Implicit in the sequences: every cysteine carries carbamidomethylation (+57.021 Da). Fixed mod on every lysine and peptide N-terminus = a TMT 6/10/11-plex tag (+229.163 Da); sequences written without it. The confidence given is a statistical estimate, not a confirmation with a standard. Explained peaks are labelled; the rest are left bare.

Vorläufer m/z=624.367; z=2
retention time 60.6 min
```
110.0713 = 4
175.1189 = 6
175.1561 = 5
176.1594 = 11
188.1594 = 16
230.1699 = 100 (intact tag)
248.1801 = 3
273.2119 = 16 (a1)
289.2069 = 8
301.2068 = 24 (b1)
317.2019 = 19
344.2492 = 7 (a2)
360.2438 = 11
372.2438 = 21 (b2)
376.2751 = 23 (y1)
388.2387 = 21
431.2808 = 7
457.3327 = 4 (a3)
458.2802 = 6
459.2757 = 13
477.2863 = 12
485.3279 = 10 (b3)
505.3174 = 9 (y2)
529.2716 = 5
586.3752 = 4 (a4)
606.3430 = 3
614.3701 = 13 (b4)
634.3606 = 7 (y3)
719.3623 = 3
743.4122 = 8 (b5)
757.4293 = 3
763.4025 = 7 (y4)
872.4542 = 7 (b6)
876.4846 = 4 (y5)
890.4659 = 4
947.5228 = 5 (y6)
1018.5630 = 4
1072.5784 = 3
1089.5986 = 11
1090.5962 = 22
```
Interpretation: AALEEEK
Confidence in the match: secure
Alternatives: -
Molecular formula: C49[13C]8H96N10[15N]2O18; Monoisotopic mass: 1246.7175 Da; Matched intensity: 57%; Backbone bonds with an ion: 6 of 6; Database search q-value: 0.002; Precursor neutral mass: 1246.719 Da; Residues the ladder does not order: none

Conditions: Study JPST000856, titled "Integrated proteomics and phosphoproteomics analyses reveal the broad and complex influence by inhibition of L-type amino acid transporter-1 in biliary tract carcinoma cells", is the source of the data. The origin of the sample is Homo sapiens. Recorded for this sample: strain: KKU-213; material: biliary tract cancer cells; extract: whole proteome. Cleaved with trypsin. Instrument: Q Exactive.